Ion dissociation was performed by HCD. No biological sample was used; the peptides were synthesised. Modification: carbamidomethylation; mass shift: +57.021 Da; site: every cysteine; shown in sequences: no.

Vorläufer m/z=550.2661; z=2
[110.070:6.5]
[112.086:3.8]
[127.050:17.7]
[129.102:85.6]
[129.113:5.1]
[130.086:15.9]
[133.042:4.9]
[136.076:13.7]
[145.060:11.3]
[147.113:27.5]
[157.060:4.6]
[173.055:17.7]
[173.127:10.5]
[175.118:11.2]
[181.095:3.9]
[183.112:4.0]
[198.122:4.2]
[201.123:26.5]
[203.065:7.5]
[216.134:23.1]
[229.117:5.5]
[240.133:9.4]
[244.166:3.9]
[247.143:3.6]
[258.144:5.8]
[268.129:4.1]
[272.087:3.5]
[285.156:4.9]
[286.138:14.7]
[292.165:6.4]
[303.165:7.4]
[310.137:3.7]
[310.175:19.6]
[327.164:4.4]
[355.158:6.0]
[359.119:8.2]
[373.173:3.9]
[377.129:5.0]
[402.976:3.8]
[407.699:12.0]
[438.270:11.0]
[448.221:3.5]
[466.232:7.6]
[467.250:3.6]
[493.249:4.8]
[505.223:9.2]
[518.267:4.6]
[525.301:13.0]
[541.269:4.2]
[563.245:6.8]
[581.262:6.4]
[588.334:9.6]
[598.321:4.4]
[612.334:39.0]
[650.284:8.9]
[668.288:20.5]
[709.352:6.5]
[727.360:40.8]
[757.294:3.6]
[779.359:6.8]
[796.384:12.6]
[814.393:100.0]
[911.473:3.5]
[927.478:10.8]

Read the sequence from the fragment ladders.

The precursor sits at m/z 550.2661 with charge 2+, so the neutral mass is 1098.518 Da.

y fragments, read from the C-terminus, starting with one water and one proton (19.018):
y1 147.113: +128.095 = K
y2 310.175: +163.062 = Y
y3 438.270: +128.095 = K
y4 525.301: +87.031 = S
y5 612.334: +87.033 = S
y6 727.360: +115.026 = D
y7 814.393: +87.033 = S
y8 927.478: +113.085 = L/I
Interval from the last y ion to the full peptide (MH+): 172.05 = possibly D + G

b series | from N-terminus | start H+ (1.007):
b2 173.055: +172.048 = possibly D + G
b3 286.138: +113.083 = L/I
b4 373.173: +87.035 = S

That gives (172.048 Da)LSDSSKYK; these steps do not settle the rest. Read L as L or I.

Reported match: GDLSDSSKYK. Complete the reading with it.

The gap of 172.048 is GD, calculated 172.048.
Calculated mass 1098.519 Da; observed 1098.518 Da.

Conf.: high
Marked peaks: 147.113 is y1+, 310.175 is y2+, 438.270 is y3+, 525.301 is y4+, 612.334 is y5+, 727.360 is y6+, 814.393 is y7+, 407.699 is y7++, 927.478 is y8+, 173.055 is b2+, 286.138 is b3+, 373.173 is b4+, 129.102 is y1-H2O+, 130.086 is y1-NH3+, 292.165 is y2-H2O+, 709.352 is y6-H2O+, 796.384 is y7-H2O+, 268.129 is b3-H2O+, 355.158 is b4-H2O+, 145.060 is a2+, 258.144 is a3+, 173.127 is internal LS-CO, 183.112 is internal LS-H2O, 198.122 is internal SK-H2O, 201.123 is internal LS, 203.065 is internal SD, 216.134 is internal SK, 229.117 is internal DL, 285.156 is internal SSK-H2O, 303.165 is internal SSK, 377.129 is internal SDSS, 466.232 is internal SSKY, 136.076 is Y immonium